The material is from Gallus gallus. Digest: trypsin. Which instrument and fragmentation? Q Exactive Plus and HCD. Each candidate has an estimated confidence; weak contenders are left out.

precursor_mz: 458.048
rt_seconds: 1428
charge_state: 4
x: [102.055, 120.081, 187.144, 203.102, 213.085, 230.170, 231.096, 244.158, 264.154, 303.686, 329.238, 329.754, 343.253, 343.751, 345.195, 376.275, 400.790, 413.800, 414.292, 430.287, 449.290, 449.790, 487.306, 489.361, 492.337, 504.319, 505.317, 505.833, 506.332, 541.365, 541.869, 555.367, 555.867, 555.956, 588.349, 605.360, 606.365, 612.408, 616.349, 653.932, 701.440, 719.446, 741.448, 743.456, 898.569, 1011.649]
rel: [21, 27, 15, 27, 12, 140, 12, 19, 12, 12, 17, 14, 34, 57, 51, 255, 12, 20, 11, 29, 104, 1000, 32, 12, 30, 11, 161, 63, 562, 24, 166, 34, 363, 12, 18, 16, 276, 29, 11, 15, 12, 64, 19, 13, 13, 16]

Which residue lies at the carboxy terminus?
The residue is lysine (K).

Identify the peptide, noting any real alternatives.
[TMT6plex]-VK[TMT6plex]PDLVITEK[TMT6plex]
Reliability: 99%

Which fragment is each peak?
102.055 -> E immonium | 203.102 -> internal TE-CO | 213.085 -> internal PD | 230.170 -> tag ion | 231.096 -> internal TE | 244.158 -> y2-H2O++ | 303.686 -> y3++ | 329.238 -> b1 | 343.751 -> b2++ | 376.275 -> y1 | 449.790 -> b4++ | 487.306 -> y2-H2O | 505.317 -> y2 | 506.332 -> b5++ | 555.867 -> b6++ | 588.349 -> y3-H2O | 606.365 -> y3 | 612.408 -> b7++ | 653.932 -> b8-H2O++ | 701.440 -> y4-H2O | 719.446 -> y4 | 898.569 -> b4 | 1011.649 -> b5

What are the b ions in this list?
b1, b2, b4, b5, b6 and b7.

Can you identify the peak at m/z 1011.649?
The peak at m/z 1011.649 is b5: the first 5 residues (VKPDL), charge 1+.

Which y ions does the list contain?
y1, y2, y3 and y4.

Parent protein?
T-complex protein 1 subunit gamma (CCT3, A0A8V1ACX6), residues 285 to 294.